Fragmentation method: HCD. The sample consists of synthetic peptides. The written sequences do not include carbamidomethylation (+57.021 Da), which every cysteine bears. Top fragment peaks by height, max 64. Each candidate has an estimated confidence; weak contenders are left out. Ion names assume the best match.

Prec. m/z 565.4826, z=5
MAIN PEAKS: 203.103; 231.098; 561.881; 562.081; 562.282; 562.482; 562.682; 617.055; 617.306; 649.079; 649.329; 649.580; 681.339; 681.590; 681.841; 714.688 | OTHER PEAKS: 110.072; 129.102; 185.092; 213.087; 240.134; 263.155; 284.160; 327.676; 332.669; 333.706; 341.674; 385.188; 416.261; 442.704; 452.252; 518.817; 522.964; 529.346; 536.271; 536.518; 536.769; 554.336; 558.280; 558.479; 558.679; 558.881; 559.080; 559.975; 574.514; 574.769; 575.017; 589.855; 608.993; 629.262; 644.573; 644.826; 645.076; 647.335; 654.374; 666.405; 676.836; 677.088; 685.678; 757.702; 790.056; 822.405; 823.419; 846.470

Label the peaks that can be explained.
416.26: y4
529.35: y5
666.41: y6
333.71: y6²⁺
518.82: y10²⁺
554.34: y11²⁺
589.86: y12²⁺
654.37: y13²⁺
522.96: y15³⁺
608.99: y17³⁺
647.34: y18³⁺
685.68: y19³⁺
714.69: y20³⁺
757.70: y21³⁺
790.06: y22³⁺
822.41: y23³⁺
231.10: b2
341.67: b6²⁺
385.19: b7²⁺
442.70: b8²⁺
629.26: b11²⁺
213.09: b2-H2O
536.27: b5-NH3
332.67: b6-H2O²⁺
203.10: a2
561.88: precursor-H2O⁵⁺
562.08: precursor-NH3⁵⁺
452.25: int. EKPP
110.07: H immonium
562.28: precursor-NH3⁵⁺ iso1
562.48: precursor-NH3⁵⁺ iso2
562.68: precursor-NH3⁵⁺ iso3

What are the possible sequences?
1. TEKPPESDDEEMKEAAGSLLHLAGIR (0.99)

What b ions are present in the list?
b2, b6, b7, b8 and b11.

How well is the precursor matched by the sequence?
theoretical_mz=565.4824; error=+0.3 ppm.

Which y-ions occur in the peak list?
y4, y5, y6, y10, y11, y12, y13, y15, y17, y18, y19, y20, y21, y22 and y23.